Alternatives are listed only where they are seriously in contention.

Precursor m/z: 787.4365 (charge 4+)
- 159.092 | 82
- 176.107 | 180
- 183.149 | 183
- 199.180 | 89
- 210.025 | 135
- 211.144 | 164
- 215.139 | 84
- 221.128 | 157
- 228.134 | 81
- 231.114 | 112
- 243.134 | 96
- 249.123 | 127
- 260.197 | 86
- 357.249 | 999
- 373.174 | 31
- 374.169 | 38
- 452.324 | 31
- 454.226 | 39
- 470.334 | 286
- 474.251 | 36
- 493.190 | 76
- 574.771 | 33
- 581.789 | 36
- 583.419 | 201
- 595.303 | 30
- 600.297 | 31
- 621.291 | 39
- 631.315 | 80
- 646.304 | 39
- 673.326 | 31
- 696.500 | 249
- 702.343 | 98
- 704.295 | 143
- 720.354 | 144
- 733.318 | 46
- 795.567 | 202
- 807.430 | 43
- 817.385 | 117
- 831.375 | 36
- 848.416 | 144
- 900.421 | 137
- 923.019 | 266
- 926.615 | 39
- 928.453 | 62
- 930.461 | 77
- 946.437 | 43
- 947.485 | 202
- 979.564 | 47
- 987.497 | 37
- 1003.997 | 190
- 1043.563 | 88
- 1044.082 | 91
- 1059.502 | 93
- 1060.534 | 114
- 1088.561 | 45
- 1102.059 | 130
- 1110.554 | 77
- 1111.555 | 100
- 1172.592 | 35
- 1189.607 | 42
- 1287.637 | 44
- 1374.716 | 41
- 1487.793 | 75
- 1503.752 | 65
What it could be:
- FTEDKVQVLELPYR(+0.98)GDDITMVLILPLK (35%)
Assignments:
y2 +LK: 260.197
y3 +P: 357.249
y4 +L: 470.334
y5 +I: 583.419
y6 +L: 696.500
y7 +V: 795.567
y8 +M: 926.615
y16^2: 923.019
y17^2 +L: 979.564
y18^2 +E: 1044.082
b2 +FT: 249.123
b4 +ED: 493.190
b5 +K: 621.291
b6 +V: 720.354
b7 +Q: 848.416
b8 +V: 947.485
b8^2: 474.251
b10 +LE: 1189.607
b10^2: 595.303
b16^3: 631.315
b17^2 +D: 1003.997
b18^2 +I: 1060.534
y4-H2O: 452.324
b2-H2O: 231.114
b6-H2O: 702.343
b7-NH3: 831.375
b8-NH3: 930.461
b10-NH3: 1172.592
b19-H2O^2: 1102.059
a2: 221.128
LP-CO internal: 183.149
LP internal: 211.144
IT internal: 215.139
VQ internal: 228.134
LE internal: 243.134
EDK internal: 373.174

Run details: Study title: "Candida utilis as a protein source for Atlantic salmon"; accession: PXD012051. Derived from Salmo salar. Sample conditions: material: blood plasma. The digestion used trypsin. The instrument used was Q Exactive.